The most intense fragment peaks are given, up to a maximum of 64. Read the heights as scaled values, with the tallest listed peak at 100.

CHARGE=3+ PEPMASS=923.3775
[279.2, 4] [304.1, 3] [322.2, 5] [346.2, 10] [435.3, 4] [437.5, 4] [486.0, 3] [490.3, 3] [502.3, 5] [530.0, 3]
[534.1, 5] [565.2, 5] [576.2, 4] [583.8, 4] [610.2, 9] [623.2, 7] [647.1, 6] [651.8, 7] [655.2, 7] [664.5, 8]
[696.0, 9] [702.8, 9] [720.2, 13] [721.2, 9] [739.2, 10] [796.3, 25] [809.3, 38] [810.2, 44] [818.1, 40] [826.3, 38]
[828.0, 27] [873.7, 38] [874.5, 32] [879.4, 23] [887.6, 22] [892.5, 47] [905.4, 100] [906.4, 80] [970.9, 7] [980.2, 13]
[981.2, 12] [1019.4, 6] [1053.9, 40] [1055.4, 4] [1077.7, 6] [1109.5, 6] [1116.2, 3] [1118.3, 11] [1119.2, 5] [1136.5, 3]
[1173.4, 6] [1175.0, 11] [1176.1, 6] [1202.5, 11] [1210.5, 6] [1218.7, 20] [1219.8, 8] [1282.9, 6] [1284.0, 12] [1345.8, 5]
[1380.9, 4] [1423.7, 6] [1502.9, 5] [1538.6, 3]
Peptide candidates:
1. SSSASNEFVPNTSDNNNNSNNHN[Deamidated]M[Oxidation]R | 0.25
2. SSSASNEFVPNTSDNNNNSNN[Deamidated]HNM[Oxidation]R | 0.10
3. SSSASNEFVPNTSDNNNNSN[Deamidated]NHNM[Oxidation]R | 0.10
4. SSSASNEFVPNTSDN[Deamidated]NNNSNNHNM[Oxidation]R | 0.10
Neutral mass: 2767.111 Da
Fragment ions under the best match:
| m/z | ion |
|---|---|
| 304.1 | y2-18 |
| 322.2 | y2 |
| 502.3 | y8(2+) |
| 534.1 | b6 |
| 702.8 | y18(3+) |
| 810.2 | b8 |
| 826.3 | b16(2+) |
| 892.5 | b9-17 |
| 970.9 | y17-18(2+) |
| 980.2 | y17(2+) |
| 1053.9 | y18(2+) |
| 1118.3 | y19(2+) |
| 1175.0 | y20(2+) |
| 1218.7 | y21(2+) |
| 1423.7 | b14 |

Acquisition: The sample was sourced from Saccharomyces cerevisiae. The study asks whether the histone H3K4 methyltransferase complex SET1C/COMPASS interacts with and methylates the SWI/SNF remodeler subunit Snf2 in vivo. GFP-tagged Snf2 was affinity-purified with GFP nanobodies from wild-type and set1 deletion yeast strains (three biological replicates each, plus untagged controls), and co-purifying proteins and modifications were identified by LC-MS/MS. Experimental condition: material: Snf2-GFP affinity purification; extract: GFP nanobody pull-down, in-gel trypsin digest. The digestion used trypsin. Run on Orbitrap Fusion. Low-resolution MS/MS; allow 0.5 m/z on fragment masses.